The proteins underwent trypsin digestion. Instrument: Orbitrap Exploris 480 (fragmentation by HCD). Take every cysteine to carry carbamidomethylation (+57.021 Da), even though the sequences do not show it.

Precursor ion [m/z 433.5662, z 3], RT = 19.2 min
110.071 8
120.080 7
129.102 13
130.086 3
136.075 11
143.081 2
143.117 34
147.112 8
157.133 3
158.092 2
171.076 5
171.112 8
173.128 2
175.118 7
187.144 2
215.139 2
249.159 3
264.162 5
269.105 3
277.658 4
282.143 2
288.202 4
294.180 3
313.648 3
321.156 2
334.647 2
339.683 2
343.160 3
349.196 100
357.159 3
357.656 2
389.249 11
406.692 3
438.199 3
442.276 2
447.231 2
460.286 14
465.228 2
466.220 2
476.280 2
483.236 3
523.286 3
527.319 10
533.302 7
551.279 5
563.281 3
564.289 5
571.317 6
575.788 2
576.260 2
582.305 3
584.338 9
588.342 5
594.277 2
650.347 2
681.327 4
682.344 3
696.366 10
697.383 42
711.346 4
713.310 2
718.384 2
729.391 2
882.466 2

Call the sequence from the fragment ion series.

Precursor m/z 433.5662 at 3+ works out to 1297.677 Da neutral mass.

y ions read from the C-terminal end; the starting point is water plus a proton (19.018):
y1 175.118: +156.100 = R
y2 288.202: +113.084 = L/I
y3 389.249: +101.047 = T
y4 460.286: +71.037 = A
y5 588.342: +128.056 = Q
What remains between the final y ion and the whole peptide (MH+)? 710.34 = an unresolved gap

b-ion series, N-terminus onward, starting at 1.007 (a proton):
b? 483.236: +482.229 = an unresolved gap
b? 582.305: +99.069 = V
b? 711.346: +129.041 = E

Together the steps give {482.229}VEQATLR, with each open stretch written as its mass. L = Leu or Ile.

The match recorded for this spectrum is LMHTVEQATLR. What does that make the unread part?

482.229: LMHT, 482.231 by calculation
Whole peptide: calculated 1297.681 Da, measured 1297.677.

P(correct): 0.99
Assigned peaks:
110.071 → imm(H)
158.092 → y1-NH3
175.118 → y1
288.202 → y2
389.249 → y3
442.276 → y4-H2O
460.286 → y4
465.228 → b4-H2O
483.236 → b4
564.289 → b5-H2O
571.317 → y5-NH3
582.305 → b5
588.342 → y5
711.346 → b6